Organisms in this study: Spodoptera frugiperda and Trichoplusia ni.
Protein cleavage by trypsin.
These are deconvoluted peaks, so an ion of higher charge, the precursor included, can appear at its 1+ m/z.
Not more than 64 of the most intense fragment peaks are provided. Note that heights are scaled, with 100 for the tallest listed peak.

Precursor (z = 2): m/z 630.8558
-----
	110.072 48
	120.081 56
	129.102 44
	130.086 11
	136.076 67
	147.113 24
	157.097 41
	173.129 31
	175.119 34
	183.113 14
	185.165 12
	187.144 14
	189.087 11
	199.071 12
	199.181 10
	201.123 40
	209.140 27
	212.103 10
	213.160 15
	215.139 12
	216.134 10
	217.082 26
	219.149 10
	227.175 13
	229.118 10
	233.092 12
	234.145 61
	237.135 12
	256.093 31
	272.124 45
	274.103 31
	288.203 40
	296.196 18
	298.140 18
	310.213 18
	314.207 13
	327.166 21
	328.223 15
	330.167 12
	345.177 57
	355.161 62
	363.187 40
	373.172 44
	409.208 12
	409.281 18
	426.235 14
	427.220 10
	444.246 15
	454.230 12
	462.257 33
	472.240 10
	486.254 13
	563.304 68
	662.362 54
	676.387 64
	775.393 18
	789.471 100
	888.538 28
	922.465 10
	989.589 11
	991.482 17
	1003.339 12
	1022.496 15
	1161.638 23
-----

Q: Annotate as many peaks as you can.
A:
y1: 147.113
y2: 234.145
y3: 363.187
y4: 462.257
y5: 563.304
y6: 676.387
y7: 789.471
y8: 888.538
y9: 989.589
y11: 1161.638
b2: 157.097
b3: 272.124
b4: 373.172
b5: 472.240
y1-NH3: 130.086
y2-H2O: 216.134
y3-H2O: 345.177
y4-H2O: 444.246
b4-H2O: 355.161
b5-H2O: 454.230
a2: 129.102
int TV-CO: 173.129
int TV-H2O: 183.113
int VL-CO: 185.165
int LT-CO: 187.144
int DT-CO: 189.087
int DT-H2O: 199.071
int LL-CO: 199.181
int TV: 201.123
int VL: 213.160
int LT: 215.139
int DT: 217.082
int LL: 227.175
int VE: 229.118
int GDT-H2O: 256.093
int GDT: 274.103
int TVL-H2O: 296.196
int LLT-H2O: 310.213
int TVL: 314.207
int LLT: 328.223
int TVE: 330.167

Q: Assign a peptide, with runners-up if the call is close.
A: VGDTVLLTVESK, probability 99%

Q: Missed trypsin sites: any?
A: No site was missed.